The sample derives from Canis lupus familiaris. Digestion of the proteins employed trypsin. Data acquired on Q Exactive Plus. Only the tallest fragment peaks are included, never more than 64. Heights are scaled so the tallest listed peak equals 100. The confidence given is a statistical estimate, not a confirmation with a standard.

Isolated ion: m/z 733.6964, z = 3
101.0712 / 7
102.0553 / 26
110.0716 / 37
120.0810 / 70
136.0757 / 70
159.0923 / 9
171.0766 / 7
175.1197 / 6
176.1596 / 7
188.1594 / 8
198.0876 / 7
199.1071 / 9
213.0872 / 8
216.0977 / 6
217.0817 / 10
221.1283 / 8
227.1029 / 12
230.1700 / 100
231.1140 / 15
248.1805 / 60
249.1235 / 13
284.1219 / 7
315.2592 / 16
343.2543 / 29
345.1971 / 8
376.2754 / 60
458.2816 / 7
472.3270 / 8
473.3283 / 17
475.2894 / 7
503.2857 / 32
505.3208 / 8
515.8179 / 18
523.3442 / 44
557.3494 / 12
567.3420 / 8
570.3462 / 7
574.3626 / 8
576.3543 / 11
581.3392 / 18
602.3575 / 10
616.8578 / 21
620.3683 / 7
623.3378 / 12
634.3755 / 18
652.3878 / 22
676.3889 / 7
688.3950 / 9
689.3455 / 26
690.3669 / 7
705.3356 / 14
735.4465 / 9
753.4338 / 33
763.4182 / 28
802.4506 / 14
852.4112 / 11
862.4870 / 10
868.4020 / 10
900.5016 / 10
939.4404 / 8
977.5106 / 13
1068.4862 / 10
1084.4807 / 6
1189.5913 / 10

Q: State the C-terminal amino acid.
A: K, that is, lysine.

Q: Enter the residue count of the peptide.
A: Length: 14 residues.

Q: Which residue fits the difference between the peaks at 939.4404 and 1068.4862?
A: The spacing comes out at 129.0458. That corresponds to glutamate (E), residue mass 129.0426.

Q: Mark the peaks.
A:
y1+ +K(tmt): 376.2754
b1+ +(tmt)-L: 343.2543
b2+ +C(cam): 503.2857
b4+ +AD: 689.3455
b5+ +Y: 852.4112
b6+ +S: 939.4404
b7+ +E: 1068.4862
a1+: 315.2592
a2+: 475.2894
imm E: 102.0553
imm F: 120.0810
imm Y: 136.0757
whole tag: 230.1700

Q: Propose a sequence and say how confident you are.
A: (tmt)-LC(cam)ADYSENTFTEYK(tmt) 99%

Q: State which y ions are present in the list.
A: y1.

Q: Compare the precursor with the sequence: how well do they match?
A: From the calculated m/z, 733.6942, an error of +3.0 ppm follows.

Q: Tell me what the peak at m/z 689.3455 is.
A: The ion b4+ accounts for m/z 689.3455: the first 4 residues (LCAD), charge 1+.

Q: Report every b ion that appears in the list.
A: b1, b2, b4, b5, b6 and b7.